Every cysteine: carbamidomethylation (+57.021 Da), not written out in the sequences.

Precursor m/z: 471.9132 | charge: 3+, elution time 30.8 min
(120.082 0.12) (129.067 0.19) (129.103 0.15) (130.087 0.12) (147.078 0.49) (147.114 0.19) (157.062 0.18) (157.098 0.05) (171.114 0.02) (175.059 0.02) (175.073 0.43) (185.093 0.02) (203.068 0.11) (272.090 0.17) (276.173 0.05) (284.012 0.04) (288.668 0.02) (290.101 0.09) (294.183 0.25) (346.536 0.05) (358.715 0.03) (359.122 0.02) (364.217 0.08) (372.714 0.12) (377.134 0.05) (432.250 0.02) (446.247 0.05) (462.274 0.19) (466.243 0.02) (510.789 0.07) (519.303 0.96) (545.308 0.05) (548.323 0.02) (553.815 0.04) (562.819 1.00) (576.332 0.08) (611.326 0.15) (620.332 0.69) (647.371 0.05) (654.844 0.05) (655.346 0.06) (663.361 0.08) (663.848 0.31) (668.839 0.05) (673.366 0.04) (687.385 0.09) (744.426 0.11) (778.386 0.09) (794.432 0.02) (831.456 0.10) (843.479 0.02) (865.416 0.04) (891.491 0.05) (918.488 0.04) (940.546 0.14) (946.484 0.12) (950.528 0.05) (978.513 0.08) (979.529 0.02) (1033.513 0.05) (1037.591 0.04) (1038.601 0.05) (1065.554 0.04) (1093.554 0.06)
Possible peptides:
* SSDSPPRPQPAFK | 0.99
Elemental formula: C62H96N18O20
Precursor error: +9.1 ppm
Matched intensity: 78%
Source protein: Reticulon-4 (RTN4, Q9NQC3)
Position in protein: 12-24
Species: Homo sapiens
Fragment assignments: 120.082 is immonium F; 129.103 is y1-H2O; 130.087 is y1-NH3; 147.078 is a2; 147.114 is y1; 157.062 is b2-H2O; 157.098 is int(SP-CO); 175.073 is b2; 185.093 is int(SP); 203.068 is int(SD); 272.090 is b3-H2O; 276.173 is y2-H2O; 290.101 is b3; 294.183 is y2; 359.122 is b4-H2O; 377.134 is b4; 462.274 is y4; 510.789 is y9-NH3^2; 519.303 is y9^2; 553.815 is y10-H2O^2; 562.819 is y10^2; 576.332 is int(PPRPQ); 611.326 is y11-H2O^2; 620.332 is y11^2; 647.371 is int(PRPQPA); 654.844 is y12-H2O^2; 655.346 is y12-H2O^2 isotope; 663.848 is y12^2; 687.385 is y6; 940.546 is y8; 1037.591 is y9; 1038.601 is y9 isotope

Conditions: Sample from Homo sapiens. Spectra were acquired by HCD fragmentation.